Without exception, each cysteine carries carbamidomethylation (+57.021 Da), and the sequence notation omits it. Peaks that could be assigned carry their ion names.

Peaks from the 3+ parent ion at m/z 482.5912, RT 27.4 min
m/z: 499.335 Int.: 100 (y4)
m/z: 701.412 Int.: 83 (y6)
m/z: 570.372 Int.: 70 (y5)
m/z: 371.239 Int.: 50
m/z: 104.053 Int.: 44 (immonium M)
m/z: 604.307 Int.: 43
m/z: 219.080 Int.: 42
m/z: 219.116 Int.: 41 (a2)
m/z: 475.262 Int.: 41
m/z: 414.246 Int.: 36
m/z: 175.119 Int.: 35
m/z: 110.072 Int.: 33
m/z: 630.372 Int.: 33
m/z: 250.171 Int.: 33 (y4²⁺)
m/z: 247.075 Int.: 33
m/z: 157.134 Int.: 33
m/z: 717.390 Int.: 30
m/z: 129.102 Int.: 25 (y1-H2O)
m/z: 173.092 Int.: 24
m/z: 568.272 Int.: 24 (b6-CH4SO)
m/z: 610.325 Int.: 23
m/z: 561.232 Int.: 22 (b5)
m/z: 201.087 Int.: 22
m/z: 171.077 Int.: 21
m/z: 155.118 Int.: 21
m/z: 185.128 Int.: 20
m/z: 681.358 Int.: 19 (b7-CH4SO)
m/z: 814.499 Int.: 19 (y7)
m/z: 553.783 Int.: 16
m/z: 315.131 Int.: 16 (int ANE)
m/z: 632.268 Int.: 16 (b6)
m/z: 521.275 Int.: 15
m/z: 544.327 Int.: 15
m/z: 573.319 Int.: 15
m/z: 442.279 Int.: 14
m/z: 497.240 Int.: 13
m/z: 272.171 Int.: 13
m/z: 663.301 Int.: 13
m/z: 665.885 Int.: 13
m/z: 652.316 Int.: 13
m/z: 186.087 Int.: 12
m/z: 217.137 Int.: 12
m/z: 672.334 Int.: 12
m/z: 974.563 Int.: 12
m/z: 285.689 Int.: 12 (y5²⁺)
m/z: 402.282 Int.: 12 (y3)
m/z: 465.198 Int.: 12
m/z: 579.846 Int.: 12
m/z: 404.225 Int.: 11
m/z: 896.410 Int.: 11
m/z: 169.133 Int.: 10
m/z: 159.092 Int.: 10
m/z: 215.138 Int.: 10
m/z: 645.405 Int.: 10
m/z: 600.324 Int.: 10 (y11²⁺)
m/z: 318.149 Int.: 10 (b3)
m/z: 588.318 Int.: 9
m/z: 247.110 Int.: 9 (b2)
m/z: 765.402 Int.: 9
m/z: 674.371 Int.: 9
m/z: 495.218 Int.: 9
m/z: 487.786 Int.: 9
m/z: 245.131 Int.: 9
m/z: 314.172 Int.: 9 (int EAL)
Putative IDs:
1. M(+15.99)VANEALMAPVRK, very strong
Mods: oxidation on M1
Elemental formula: C61H108N18O18S2
Error: -0.9 ppm
Matched intensity: 40%
From protein: Oxidoreductase, short-chain dehydrogenase/reductase (FRAAL4026, Q0RIK0)
Protein positions: 207-219
Species: Frankia alni
Residues whose order the peaks leave open: M1-V2, N4-E5, V11-K13

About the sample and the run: Source organism: Frankia alni ACN14a. Sample conditions: strain: ACN14a. Protease for the digest: trypsin. Run on Q Exactive.